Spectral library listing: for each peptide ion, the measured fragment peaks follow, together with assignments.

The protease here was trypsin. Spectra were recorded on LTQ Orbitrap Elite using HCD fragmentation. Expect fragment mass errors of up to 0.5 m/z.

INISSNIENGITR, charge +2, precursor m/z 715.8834
155.10 31
173.12 24
175.08 58 y1
183.11 95
200.14 190 a2
201.17 66
211.14 159 b2-NH3
228.17 999 b2
229.12 80
270.21 23
276.19 78 y2
296.22 45
297.14 35
298.14 21
315.16 43
324.20 26 b3-NH3
341.24 105 b3
367.21 23
383.28 27
384.20 32
402.24 35
410.19 23 b4-H2O
411.28 44 b4-NH3
428.21 28
446.28 102 y4
515.29 19 b5
560.34 179 y5
561.31 38 y5 iso1
594.14 37
595.28 19
602.58 19
611.37 25 b6-H2O
612.30 39 b6-NH3
629.38 32 b6
650.82 18
671.47 28 y6-H2O
672.41 22
689.40 352 y6
690.37 84 y6 iso1
699.34 24
707.47 54
802.45 160 y7
803.50 33 y7 iso1
899.45 23 y8-NH3
916.56 221 y8
917.60 67 y8 iso1
986.53 39 y9-NH3
1003.61 436 y9
1004.59 138 y9 iso1
1054.60 41
1055.63 19
1072.61 49 y10-H2O
1073.55 57 y10-NH3
1074.51 26 y10-NH3 iso1
1090.63 932 y10
1091.58 395 y10 iso1
1092.42 25
1186.70 27 y11-NH3
1203.71 339 y11
1204.69 143 y11 iso1
1317.76 54 y12
1318.74 39 y12 iso1
1328.76 57
1329.71 38
Conf.: 99%

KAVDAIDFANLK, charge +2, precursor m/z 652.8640
119.08 113
120.12 145 imm F
129.05 999 y1-H2O
129.95 200
136.06 184
147.10 241 y1
153.97 118
171.10 117
182.13 146 b2-H2O
183.05 255 b2-NH3
186.13 98
200.16 249 b2
235.09 328
260.14 124 y2
281.19 171 b3-H2O
286.07 142
299.21 200 b3
301.14 114
307.07 129
323.05 105
333.30 218
355.08 135
356.15 112
358.97 175
368.25 124
369.15 243
374.19 176 y3
403.08 110
410.20 95
411.94 129
413.03 144
414.33 271 b4
415.05 106
429.07 114
445.25 104 y4
446.26 148
448.24 131
468.21 95 b5-NH3
476.24 108
485.00 105
501.14 96
502.26 141
561.37 144
592.47 288 y5
598.31 170 b6
644.30 297
707.49 237 y6
708.58 130 y6 iso1
713.44 159 b7
732.32 109
773.47 164
774.45 184
775.53 115
816.39 102
820.47 141 y7
891.72 221 y8
917.64 110
1006.60 389 y9
1007.68 173 y9 iso1
1045.59 277 b10
1105.61 272 y10
1106.67 262
1176.70 203 y11
1177.72 110 y11 iso1
Conf.: 99%